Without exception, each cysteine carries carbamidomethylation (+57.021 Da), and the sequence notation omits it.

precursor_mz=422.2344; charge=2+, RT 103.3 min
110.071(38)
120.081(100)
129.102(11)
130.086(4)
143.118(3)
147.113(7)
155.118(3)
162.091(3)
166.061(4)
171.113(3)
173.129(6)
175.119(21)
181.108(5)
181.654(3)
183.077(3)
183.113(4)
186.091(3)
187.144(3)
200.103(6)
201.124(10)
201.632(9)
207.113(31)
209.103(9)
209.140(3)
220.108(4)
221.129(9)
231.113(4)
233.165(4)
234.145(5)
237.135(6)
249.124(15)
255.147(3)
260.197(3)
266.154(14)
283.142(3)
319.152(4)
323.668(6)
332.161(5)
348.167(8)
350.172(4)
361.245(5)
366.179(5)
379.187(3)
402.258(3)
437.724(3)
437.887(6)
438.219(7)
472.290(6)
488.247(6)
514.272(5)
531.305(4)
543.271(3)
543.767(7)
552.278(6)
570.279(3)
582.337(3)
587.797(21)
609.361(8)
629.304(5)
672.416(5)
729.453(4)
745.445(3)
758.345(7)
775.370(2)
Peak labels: 120.081 immonium F, 129.102 y1-H2O, 130.086 y1-NH3, 147.113 y1, 207.113 a2, 260.197 y2, 332.161 internal TFT-H2O, 350.172 internal TFT, 361.245 y3, 609.361 y5
Possible sequences: {"SFTFTLK": "95%"}
Mods: none; Formula: C41H62N8O11; Mass error: +0.5 ppm; Intensity explained: 34%; Backbone bonds with an ion: 4 of 6; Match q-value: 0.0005; Species: Mycobacterium tuberculosis; Precursor neutral mass: 842.454 Da; Order not fixed by the main ion series: S1-F2, T3-F4

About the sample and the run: In terms of species, the sample is from Mycobacterium tuberculosis H37Rv. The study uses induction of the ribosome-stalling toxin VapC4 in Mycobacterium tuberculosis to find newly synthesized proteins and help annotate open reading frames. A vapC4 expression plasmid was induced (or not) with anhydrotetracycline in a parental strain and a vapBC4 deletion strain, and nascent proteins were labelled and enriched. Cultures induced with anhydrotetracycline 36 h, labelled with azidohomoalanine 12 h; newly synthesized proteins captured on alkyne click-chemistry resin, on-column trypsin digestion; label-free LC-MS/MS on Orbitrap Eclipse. Proteins were cut into peptides with trypsin. Recorded on Orbitrap Eclipse.